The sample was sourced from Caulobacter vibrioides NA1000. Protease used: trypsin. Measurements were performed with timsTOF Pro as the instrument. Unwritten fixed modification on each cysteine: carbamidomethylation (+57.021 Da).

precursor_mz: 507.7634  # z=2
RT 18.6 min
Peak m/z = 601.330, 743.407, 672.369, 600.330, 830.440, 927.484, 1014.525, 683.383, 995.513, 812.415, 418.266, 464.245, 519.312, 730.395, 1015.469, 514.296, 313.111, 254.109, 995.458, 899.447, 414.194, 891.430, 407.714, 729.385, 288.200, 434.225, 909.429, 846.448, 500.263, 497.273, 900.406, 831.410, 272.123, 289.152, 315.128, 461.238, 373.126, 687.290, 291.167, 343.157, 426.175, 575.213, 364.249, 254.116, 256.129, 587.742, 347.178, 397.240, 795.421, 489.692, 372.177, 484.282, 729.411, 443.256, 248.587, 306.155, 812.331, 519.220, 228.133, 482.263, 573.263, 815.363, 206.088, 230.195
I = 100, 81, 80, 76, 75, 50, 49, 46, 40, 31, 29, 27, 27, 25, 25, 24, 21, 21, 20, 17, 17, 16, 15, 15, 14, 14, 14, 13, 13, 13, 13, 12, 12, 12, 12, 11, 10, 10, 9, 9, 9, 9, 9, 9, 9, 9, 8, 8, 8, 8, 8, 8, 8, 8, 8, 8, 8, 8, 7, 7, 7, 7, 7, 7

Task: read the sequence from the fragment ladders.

At charge 2+, a precursor m/z of 507.7634 gives a neutral mass of 1013.512 Da.

Series: y; read from: C-terminus; start: water plus a proton (19.018):
y2 288.200: +269.182 = a mass that would fit L/I + R
y4 514.296: +226.096 = a mass that would fit E + P
y5 601.330: +87.034 = S
y6 672.369: +71.039 = A
y7 743.407: +71.038 = A
y8 830.440: +87.033 = S
y9 927.484: +97.044 = P
From the final y ion to the full peptide (MH+): 87.04 = S

The b ions, taken from the N-terminus, build up from a proton (1.007):
b? 272.123: +271.116 = a mass that would fit D + R
b? 343.157: +71.034 = A
b? 414.194: +71.037 = A

Together the steps give SPSAAS(226.096 Da)(269.182 Da), with each open stretch written as its mass.

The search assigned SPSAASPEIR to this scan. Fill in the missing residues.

PE weighs 226.095, for the gap of 226.096.
IR weighs 269.185, for the gap of 269.182.
The peptide's calculated mass is 1013.514 Da.

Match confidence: secure
Identified fragments: 254.116 [b3-H2O]; 256.129 [PSA internal]; 272.123 [b3]; 288.200 [y2]; 343.157 [b4]; 414.194 [b5]; 464.245 [y9^2]; 497.273 [y4-NH3]; 514.296 [y4]; 601.330 [y5]; 672.369 [y6]; 743.407 [y7]; 812.415 [y8-H2O]; 830.440 [y8]; 927.484 [y9]